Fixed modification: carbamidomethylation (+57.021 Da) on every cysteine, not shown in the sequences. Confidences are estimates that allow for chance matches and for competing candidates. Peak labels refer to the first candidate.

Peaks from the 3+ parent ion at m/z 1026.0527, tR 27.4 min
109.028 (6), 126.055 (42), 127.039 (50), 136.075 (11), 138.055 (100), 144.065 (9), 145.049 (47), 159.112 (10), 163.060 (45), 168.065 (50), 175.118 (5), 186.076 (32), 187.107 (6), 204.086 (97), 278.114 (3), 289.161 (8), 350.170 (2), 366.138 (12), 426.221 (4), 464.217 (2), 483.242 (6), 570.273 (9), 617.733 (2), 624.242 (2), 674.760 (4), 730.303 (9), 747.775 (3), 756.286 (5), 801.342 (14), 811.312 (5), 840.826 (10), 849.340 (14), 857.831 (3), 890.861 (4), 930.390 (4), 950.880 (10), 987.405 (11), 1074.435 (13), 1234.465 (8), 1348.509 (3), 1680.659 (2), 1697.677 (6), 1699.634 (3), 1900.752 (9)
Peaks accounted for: y1+ (175.118) | y2+ (289.161) | y3+ (426.221) | y4+ (483.242) | y5+ (570.273) | y6+ (730.303) | y7+ (801.342) | y8+ (930.390) | y9+ (987.405) | y10+ (1074.435) | y11+ (1234.465) | y11++ (617.733) | y12+ (1348.509) | y12++ (674.760) | y13++ (756.286) | b2+ (187.107) | b3+ (350.170) | b4+ (464.217) | b5+ (624.242) | y13-NH3++ (747.775) | a2+ (159.112) | HexNAc fragment oxonium (138.055) | HexNAc fragment oxonium (144.065) | HexNAc-2H2O oxonium (168.065) | HexNAc-H2O oxonium (186.076) | HexNAc oxonium (204.086) | HexHexNAc oxonium (366.138) | Y0++ (849.340) | Y1++ (950.880) | Y0+ (1697.677) | Y1+ (1900.752) | internal YN (278.114) | Imm-Y (136.075)
What it could be:
  SVYN[Glycan:HexNAc2Hex6]CSGEACSGHNR: 0.90
PTMs: an N-glycan of composition HexNAc2Hex6 on N4
Mass error: -2.5 ppm
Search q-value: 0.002
From protein: Alpha-N-acetylglucosaminidase (Naglu, O88325)
Protein's organism: Mus musculus
Precursor neutral mass: 3075.136 Da
Stretches of unproven order: S1-V2

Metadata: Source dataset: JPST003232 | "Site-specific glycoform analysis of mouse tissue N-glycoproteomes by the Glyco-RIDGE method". The sample under study is from Mus musculus. The sample: material: testis. Digestion was done with trypsin. Acquisition was done on LTQ Orbitrap Velos.